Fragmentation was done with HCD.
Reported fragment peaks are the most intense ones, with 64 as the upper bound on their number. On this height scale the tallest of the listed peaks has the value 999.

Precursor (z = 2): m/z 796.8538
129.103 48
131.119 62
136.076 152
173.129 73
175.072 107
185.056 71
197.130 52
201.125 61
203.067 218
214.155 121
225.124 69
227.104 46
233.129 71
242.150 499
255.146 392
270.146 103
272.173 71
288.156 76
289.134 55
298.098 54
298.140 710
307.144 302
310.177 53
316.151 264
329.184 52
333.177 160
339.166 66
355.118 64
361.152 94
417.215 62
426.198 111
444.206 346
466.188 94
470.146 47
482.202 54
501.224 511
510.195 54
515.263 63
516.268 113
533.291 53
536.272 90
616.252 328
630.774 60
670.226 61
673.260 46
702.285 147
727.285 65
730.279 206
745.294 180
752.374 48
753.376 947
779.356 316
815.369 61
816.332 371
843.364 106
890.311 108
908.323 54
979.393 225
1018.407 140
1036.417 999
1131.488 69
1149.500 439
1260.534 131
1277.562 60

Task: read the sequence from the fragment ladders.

The precursor m/z of 796.8538 at charge 2+ translates to a neutral mass of 1591.693 Da.

y ions in order from the C-terminus, measured from water plus a proton (19.018):
y2 307.144: +288.126 = possibly C(+57.02) + K (order not shown)
y4 501.224: +194.080 = possibly G + H (order not shown)
y5 616.252: +115.028 = D
y6 745.294: +129.042 = E
y7 816.332: +71.038 = A
y8 979.393: +163.061 = Y
y9 1036.417: +57.024 = G
y11 1277.562: +241.145 = possibly L/I + Q (order not shown)
Last y ion to MH+: 315.14 = possibly E + W (order not shown)

b series (read from the N-terminus; start 1.007, a proton):
b2 203.067: +202.060 = possibly A + M, or D + S (order not shown)
b3 316.151: +113.084 = L/I
b4 444.206: +128.055 = Q
b? 1149.500: +705.294 = residues left unassigned
From: last b ion; to: whole peptide (MH+ - H2O); difference: 425.19 = residues left unassigned

Given the precursor mass, the b ion at 444.206 and the y ion at 1036.417 break bonds that are 113.08 apart: L/I
Given the precursor mass, the b ion at 1149.500 and the y ion at 501.224 break bonds that are 57.02 apart: G
Given the precursor mass, the b ion at 1149.500 and the y ion at 307.144 break bonds that are 137.06 apart: H

Together the steps give [202.060]LQLGYAEDGH[288.126], with each open stretch written as its mass. Read L as L or I.

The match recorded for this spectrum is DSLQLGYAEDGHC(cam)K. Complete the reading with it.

202.060 Da is DS, whose residues add up to 202.059.
288.126 Da is C(cam)K, whose residues add up to 288.126.
Its calculated mass is 1591.694 Da, and the precursor gives 1591.693.

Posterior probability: 99%
Explained peaks: y1-H2O = 129.10, imm Y = 136.08, internal SL-CO = 173.13, a2 = 175.07, b2-H2O = 185.06, internal SL = 201.13, b2 = 203.07, internal LQ-CO = 214.16, internal LQ = 242.15, a3 = 288.16, y2-H2O = 289.13, internal HC(cam) = 298.10, b3-H2O = 298.14, y2 = 307.14, b3 = 316.15, internal SLQ = 329.18, internal GHC(cam) = 355.12, b4-H2O = 426.20, b4 = 444.21, internal DGHC(cam) = 470.15, y4 = 501.22, y9-NH3^2 = 510.20, y5 = 616.25, y11-NH3^2 = 630.77, y6-H2O = 727.29, y6 = 745.29, y7 = 816.33, y8 = 979.39, y9-H2O = 1018.41, y9 = 1036.42, b11-H2O = 1131.49, b11 = 1149.50, y11-NH3 = 1260.53, y11 = 1277.56